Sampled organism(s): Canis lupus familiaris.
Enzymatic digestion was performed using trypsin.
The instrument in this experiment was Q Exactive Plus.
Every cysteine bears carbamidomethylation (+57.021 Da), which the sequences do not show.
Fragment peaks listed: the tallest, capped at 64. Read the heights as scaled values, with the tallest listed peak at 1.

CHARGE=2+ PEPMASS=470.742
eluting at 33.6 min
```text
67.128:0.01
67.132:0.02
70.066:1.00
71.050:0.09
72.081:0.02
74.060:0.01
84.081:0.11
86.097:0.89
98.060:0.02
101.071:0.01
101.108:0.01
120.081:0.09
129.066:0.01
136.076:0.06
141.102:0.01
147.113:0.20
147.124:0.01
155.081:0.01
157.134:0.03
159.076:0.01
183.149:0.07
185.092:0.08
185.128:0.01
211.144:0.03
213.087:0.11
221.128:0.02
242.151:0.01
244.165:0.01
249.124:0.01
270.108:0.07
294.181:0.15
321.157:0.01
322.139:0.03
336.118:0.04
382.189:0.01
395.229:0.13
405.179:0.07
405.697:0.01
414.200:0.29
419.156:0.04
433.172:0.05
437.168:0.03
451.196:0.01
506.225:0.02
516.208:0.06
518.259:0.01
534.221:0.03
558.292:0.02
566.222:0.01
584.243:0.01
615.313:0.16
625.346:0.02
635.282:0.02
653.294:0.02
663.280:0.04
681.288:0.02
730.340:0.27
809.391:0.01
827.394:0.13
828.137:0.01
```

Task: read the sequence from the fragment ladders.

The precursor sits at m/z 470.742 with charge 2+, so the neutral mass is 939.469 Da.

y series, C-terminal residue first, counted from water plus a proton (19.018):
y1 147.113: +128.095 = K
y2 294.181: +147.068 = F
y3 395.229: +101.048 = T
y4 558.292: +163.063 = Y
y5 615.313: +57.021 = G
y6 730.340: +115.027 = D
y7 827.394: +97.054 = P
From the end of the y ladder to the whole peptide (MH+): 113.08 = L/I

Answer: the peptide is LPDGYTFK, with calculated mass 939.470 Da. Note that the steps do not separate L from I.

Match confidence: 0.99
Labelled peaks:
70.066 P immonium
74.060 T immonium
84.081 K-NH3 immonium
86.097 L/I immonium
101.108 K immonium
120.081 F immonium
136.076 Y immonium
147.113 y1
183.149 a2
185.092 PD-CO internal
211.144 b2
213.087 PD internal
221.128 TF-CO internal
249.124 TF internal
270.108 PDG internal
294.181 y2
322.139 GYT internal
336.118 DGY internal
395.229 y3
414.200 y7^2
433.172 PDGY internal
437.168 DGYT internal
534.221 PDGYT internal
558.292 y4
615.313 y5
681.288 PDGYTF internal
730.340 y6
827.394 y7